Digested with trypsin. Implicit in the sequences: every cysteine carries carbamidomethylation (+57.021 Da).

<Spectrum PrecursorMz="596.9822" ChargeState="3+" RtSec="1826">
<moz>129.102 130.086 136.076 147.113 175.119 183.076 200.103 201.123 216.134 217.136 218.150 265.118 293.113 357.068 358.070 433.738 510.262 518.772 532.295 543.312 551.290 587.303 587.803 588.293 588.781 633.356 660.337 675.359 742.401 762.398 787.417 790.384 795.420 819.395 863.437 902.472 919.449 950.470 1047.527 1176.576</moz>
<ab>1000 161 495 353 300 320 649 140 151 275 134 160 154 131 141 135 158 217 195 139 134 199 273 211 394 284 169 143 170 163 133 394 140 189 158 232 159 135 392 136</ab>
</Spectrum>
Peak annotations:
ion	m/z
y1	147.113
y6	633.356
y7	762.398
y8	863.437
y9	950.470
y10	1047.527
y11	1176.576
y11(2+)	588.781
y15(2+)	795.420
b2	200.103
b7	742.401
y1-H2O	129.102
y1-NH3	130.086
b2-NH3	183.076
Proposed sequence: AQVSKVEPSTETGSLQK [99%]
Modifications: none | Precursor error: -1.0 ppm | Bonds covered: 8 of 16 | Neutral mass: 1787.925 Da